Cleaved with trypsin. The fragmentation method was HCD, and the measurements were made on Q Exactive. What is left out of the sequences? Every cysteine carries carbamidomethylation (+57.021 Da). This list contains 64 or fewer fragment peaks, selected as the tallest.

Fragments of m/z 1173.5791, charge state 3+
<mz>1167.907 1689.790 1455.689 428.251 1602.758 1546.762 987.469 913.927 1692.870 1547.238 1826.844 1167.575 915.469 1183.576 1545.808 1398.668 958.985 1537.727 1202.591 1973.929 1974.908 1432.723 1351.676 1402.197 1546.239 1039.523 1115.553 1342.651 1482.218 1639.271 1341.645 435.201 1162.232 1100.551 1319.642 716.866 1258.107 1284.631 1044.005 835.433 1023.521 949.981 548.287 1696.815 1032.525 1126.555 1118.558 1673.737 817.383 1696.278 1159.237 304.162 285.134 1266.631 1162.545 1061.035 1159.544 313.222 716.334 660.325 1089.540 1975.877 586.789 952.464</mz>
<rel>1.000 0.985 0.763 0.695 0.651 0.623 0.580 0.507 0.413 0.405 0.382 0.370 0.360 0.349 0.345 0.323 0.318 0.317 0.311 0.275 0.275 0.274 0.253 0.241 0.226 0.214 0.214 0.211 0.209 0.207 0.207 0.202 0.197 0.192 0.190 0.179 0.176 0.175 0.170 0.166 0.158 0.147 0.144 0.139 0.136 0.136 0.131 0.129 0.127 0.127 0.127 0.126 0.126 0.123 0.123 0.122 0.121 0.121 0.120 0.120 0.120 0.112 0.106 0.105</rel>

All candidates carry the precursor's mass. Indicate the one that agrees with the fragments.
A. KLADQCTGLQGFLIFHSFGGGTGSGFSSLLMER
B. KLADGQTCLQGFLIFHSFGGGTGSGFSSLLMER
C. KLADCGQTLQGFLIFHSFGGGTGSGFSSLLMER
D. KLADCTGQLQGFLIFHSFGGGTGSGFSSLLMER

Candidate A. Count the b and y ions that match: 44 for A, 39 for B, 39 for C and 39 for D.

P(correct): 99%
Explained peaks:
304.162 y2
435.201 y3
548.287 y4
835.433 y7
1039.523 y9
1126.555 y10
1183.576 y11
1284.631 y12
1341.645 y13
1398.668 y14
1455.689 y15
1602.758 y16
1689.790 y17
1826.844 y18
913.927 y18^2
1973.929 y19
987.469 y19^2
1044.005 y20^2
1100.551 y21^2
1202.591 y23^2
1266.631 y24^2
1351.676 y26^2
1402.197 y27^2
1482.218 y28^2
1546.239 y29^2
1639.271 y31^2
313.222 b3
428.251 b4
716.334 b6
817.383 b7
1115.553 b10
586.789 b11^2
1319.642 b12
660.325 b12^2
1432.723 b13
716.866 b13^2
1545.808 b14
1692.870 b15
915.469 b16^2
958.985 b17^2
1032.525 b18^2
1061.035 b19^2
1089.540 b20^2
1342.651 b26^2
1258.107 y24-NH3^2
1537.727 y29-NH3^2
949.981 b17-H2O^2
1023.521 b18-H2O^2
1167.575 prec-H2O^3
1167.907 prec-NH3^3
285.134 FH internal